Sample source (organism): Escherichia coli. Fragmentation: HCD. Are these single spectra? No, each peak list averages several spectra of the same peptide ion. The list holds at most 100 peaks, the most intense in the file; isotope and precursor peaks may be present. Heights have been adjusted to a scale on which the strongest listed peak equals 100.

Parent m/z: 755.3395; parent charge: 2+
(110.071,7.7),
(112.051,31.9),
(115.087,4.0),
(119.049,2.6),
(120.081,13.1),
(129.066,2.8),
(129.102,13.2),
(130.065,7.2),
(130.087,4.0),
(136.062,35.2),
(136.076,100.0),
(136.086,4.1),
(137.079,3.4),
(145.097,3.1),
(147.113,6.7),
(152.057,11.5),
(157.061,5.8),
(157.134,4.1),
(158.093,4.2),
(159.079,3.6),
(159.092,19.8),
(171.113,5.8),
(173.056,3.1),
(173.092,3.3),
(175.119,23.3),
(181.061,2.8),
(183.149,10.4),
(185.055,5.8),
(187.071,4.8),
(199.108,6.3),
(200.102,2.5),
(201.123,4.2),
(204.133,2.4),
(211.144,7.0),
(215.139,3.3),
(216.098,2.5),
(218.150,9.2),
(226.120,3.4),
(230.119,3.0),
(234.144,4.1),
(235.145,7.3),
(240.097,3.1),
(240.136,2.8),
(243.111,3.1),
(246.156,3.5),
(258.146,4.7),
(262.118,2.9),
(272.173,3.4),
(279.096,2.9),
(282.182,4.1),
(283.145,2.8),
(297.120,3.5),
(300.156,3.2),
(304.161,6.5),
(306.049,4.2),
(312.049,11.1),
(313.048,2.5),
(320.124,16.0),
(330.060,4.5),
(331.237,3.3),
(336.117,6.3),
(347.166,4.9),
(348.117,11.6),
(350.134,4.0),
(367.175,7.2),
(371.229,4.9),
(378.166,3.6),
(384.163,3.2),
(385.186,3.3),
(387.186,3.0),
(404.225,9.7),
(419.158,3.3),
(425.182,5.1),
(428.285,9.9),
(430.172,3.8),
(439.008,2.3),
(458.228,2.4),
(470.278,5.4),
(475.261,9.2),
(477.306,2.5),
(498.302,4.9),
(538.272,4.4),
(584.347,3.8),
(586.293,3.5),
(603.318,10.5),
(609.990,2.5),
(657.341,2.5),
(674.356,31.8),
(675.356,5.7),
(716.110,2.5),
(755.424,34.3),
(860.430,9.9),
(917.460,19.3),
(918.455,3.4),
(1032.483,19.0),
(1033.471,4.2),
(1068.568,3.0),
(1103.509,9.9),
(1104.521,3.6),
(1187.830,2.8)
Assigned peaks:
imm(Y): 136.076
imm(Y) isotope: 137.079
y(1)-NH3: 158.093
a(1): 159.079
imm(W): 159.092
y(1): 175.119
b(1): 187.071
a(2): 216.098
y(2): 246.156
int. YAD: 350.134
y(4): 404.225
int. ADGW: 430.172
y(5)-NH3: 458.228
y(5): 475.261
y(6)-NH3: 586.293
y(6): 603.318
y(7): 674.356
y(7) isotope: 675.356
y(8): 860.430
y(9): 917.460
y(9) isotope: 918.455
y(10): 1032.483
y(10) isotope: 1033.471
y(11): 1103.509
y(11) isotope: 1104.521
Rank 1: (pam)-DGYADGWAQAGTAR
Certainty: confident, 99%
Mods: propionamide on the N-terminus
Calculated monoisotopic mass: 1508.6644 Da
Share of listed intensity explained: 40%
Taxon: Escherichia coli